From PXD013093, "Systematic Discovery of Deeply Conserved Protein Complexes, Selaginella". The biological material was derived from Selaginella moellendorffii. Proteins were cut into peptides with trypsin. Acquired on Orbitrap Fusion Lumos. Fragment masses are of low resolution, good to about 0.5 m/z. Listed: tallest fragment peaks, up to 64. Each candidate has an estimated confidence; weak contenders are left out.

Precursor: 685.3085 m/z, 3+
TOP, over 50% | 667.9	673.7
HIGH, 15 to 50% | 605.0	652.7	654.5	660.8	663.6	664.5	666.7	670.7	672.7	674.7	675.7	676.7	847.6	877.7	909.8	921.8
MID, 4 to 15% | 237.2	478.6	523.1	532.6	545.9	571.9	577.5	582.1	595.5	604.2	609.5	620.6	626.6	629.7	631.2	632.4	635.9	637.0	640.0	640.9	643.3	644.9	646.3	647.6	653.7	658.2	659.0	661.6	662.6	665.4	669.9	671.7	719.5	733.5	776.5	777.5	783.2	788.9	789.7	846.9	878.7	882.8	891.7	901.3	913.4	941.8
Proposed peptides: {"VHEISHNSSSEADEELDR": 0.90}
Modified residues: none
Explained intensity: 14%
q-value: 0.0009
Neutral mass: 2052.904 Da
Order not fixed by the main ion series: V1-H2, E3-H6, N7-E11, D13-L16, D17-R18
Fragment ions: {"776.5": "y6+", "847.6": "y7+", "676.7": "y12++", "909.8": "y16++", "237.2": "b2+", "604.2": "b11++", "640.0": "b12++", "882.8": "b16++", "643.3": "y5-H2O+"}